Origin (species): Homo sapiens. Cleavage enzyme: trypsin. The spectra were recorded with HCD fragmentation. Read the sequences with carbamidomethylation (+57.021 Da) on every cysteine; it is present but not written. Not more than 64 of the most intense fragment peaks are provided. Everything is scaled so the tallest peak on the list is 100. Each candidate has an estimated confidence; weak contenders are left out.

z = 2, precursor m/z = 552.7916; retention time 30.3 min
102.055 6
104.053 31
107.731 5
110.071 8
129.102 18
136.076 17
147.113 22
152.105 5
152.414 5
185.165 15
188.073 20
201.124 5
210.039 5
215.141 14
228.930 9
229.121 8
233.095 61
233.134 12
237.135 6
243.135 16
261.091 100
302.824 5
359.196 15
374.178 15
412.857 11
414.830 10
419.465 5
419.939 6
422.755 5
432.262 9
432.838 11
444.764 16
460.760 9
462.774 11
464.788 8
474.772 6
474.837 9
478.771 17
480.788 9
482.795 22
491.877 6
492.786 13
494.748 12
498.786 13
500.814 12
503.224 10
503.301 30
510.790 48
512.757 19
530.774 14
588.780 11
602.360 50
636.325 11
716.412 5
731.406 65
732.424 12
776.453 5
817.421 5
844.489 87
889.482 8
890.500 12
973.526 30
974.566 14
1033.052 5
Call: MELEVAERK - 99%
Molecular formula: C46H81N13O16S
Calculated mass: 1103.5645 Da
Intensity explained: 54%
Protein's organism: Homo sapiens
Ions assigned:
147.113 → y1
432.262 → y3
503.301 → y4
602.360 → y5
731.406 → y6
844.489 → y7
422.755 → y7++
973.526 → y8
261.091 → b2
374.178 → b3
503.224 → b4
129.102 → y1-H2O
233.095 → a2
201.124 → internal EV-CO
215.141 → internal EL-CO
229.121 → internal EV
243.135 → internal EL
102.055 → immonium E
104.053 → immonium M